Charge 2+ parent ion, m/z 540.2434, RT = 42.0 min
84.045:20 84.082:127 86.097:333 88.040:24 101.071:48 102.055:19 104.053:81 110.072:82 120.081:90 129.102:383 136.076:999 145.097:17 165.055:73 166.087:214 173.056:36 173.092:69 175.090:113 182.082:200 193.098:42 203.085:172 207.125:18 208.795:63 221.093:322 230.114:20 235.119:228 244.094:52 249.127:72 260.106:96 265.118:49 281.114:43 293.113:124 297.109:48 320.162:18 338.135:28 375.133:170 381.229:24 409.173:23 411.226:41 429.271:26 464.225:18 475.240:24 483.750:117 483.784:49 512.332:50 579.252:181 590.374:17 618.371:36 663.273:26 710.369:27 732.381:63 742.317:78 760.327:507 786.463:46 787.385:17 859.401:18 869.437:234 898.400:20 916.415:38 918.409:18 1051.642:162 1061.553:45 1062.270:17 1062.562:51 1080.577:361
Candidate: YGVPHTQDY - 99%
Elemental formula: C49H66N12O16
Theoretical neutral mass: 1078.4720 Da
Precursor mass error: +0.3 ppm
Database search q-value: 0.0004
Source protein: RNA binding protein fox-1 homolog 2 (RBFOX2, O43251)
Position in protein: 52-60
Order not fixed by the main ion series: H5-Q7
Interpreted peaks: 136.076 [immonium Y]; 760.327 [y6]; 221.093 [b2]; 182.082 [y1]; 579.252 [int(PHTQD)]; 203.085 [b2-H2O]; 110.072 [immonium H]; 742.317 [y6-H2O]; 101.071 [immonium Q]; 297.109 [y2]; 193.098 [a2]; 916.415 [y8]; 663.273 [y5]; 88.040 [immonium D]; 84.045 [immonium Q-NH3]; 898.400 [b8]; 320.162 [b3]; 464.225 [int(PHTQ)]; 859.401 [y7]

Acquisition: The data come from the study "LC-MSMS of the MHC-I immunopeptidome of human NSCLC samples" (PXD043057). The material is from Homo sapiens. Conditions of this sample: material: lung tumor tissue; clinical group: non-small cell lung carcinoma; extract: MHC class I immunoprecipitation (W6/32), eluted peptides. Protease treatment was omitted before the peptides were measured. Instrument used: orbitrap.